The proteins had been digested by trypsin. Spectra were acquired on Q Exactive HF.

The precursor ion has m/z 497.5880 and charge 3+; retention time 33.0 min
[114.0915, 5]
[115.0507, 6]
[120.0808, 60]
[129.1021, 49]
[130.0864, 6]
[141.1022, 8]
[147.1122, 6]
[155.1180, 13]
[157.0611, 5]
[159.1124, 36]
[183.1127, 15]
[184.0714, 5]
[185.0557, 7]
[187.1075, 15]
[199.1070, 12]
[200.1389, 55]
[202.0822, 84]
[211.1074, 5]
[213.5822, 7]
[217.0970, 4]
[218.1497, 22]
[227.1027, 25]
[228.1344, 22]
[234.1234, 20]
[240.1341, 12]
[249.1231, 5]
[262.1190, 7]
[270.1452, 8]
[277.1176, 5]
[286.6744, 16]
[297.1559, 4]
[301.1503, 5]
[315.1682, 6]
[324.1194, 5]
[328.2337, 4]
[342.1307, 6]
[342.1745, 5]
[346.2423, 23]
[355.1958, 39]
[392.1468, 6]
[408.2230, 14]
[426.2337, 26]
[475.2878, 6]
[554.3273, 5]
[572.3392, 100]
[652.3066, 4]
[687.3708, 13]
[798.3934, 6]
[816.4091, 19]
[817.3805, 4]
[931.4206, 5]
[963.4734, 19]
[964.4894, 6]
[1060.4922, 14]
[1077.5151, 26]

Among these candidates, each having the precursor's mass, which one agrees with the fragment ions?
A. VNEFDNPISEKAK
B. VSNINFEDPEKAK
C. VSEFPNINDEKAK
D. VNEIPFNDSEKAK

Answer: B, VSNINFEDPEKAK. Matched fragment ions of the b and y series: 4 for A, 12 for B, 5 for C and 4 for D.

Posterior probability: 0.99
Annotation:
mz,ion
572.3392,y5
202.0822,int SN
120.0808,Imm-F
200.1389,y2-H2O
129.1021,y1-H2O
355.1958,int PEK
159.1124,a2
1077.5151,y9
426.2337,int PEKA
227.1027,int PE
346.2423,y3
228.1344,int NI
218.1497,y2
234.1234,int NF-CO
963.4734,y8
816.4091,y7
286.6744,y5++
187.1075,b2
1060.4922,y9-NH3
687.3708,y6
199.1070,int PE-CO
262.1190,int NF
147.1122,y1
315.1682,int SNI
130.0864,y1-NH3
392.1468,int FED
342.1307,int EDP
475.2878,y4
798.3934,y7-H2O
249.1231,int FE-CO
324.1194,int EDP-H2O
184.0714,int SN-H2O
554.3273,y5-H2O
277.1176,int FE
301.1503,b3
342.1745,int NIN
297.1559,int SNI-H2O
328.2337,y3-H2O